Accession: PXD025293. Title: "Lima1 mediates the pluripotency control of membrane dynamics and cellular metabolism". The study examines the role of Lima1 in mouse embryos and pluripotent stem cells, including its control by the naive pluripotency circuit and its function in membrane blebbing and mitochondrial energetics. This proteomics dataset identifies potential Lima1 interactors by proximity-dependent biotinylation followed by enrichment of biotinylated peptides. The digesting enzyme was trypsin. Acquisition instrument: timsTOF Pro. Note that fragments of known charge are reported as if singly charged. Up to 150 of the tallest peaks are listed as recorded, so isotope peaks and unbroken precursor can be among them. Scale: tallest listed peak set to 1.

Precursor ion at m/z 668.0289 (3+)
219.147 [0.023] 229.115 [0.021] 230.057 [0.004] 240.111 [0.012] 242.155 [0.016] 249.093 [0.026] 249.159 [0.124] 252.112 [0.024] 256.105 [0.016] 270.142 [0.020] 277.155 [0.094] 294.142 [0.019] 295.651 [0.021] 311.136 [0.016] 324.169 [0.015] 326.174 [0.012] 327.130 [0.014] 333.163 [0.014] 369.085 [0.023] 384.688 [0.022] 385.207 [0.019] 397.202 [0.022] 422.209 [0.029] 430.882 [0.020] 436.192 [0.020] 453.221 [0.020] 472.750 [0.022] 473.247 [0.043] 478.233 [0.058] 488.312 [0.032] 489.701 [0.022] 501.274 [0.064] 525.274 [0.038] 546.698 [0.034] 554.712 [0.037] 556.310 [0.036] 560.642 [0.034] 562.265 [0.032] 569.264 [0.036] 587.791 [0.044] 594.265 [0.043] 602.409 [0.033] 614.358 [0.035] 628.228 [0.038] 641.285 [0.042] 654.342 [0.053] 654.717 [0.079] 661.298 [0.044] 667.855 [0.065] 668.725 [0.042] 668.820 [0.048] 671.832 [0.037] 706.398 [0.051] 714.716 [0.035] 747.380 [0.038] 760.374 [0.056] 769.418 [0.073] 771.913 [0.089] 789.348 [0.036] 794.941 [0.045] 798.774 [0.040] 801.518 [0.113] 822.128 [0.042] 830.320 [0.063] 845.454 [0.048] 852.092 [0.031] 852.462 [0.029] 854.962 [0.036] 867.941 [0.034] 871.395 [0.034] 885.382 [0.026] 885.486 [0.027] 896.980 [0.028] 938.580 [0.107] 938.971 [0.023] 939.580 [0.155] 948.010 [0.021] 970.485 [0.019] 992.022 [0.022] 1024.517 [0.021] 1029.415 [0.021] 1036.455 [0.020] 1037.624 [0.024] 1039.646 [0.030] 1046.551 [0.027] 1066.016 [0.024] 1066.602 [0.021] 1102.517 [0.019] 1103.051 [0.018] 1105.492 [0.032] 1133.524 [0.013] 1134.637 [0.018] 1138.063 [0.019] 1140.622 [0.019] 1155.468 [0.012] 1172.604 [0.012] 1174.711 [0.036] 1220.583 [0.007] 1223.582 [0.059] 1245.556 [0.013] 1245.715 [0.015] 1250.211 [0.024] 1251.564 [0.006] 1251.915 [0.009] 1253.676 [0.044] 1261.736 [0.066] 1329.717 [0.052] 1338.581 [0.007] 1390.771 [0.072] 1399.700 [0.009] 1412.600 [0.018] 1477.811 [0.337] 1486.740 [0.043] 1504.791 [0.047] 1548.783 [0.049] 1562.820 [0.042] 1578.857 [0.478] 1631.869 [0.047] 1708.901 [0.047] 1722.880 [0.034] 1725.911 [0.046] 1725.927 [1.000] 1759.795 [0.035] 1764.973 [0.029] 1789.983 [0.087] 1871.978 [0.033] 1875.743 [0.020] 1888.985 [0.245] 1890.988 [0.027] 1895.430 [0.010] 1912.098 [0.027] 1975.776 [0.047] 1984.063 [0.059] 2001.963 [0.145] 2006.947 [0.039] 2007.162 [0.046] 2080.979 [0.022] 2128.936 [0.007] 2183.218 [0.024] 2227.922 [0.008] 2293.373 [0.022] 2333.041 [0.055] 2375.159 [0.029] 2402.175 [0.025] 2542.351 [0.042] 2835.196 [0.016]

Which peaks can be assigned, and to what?
m/z 488.312: y4
m/z 801.518: y7
m/z 938.580: y8
m/z 1174.711: y10
m/z 1261.736: y11
m/z 1390.771: y12
m/z 1477.811: y13
m/z 1578.857: y14
m/z 1725.927: y15
m/z 1888.985: y16
m/z 277.155: b2
m/z 525.274: b4
m/z 1708.901: y15-NH3
m/z 854.962: y15-NH3²⁺
m/z 1871.978: y16-NH3
m/z 249.159: a2
m/z 324.169: internal-SHV

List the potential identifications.
#1 LYFTSESHVHSLLSILR - 0.99

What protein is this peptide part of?
Inositol hexakisphosphate and diphosphoinositol-pentakisphosphate kinase 2 (Ppip5k2, Q6ZQB6), residues 827 to 843.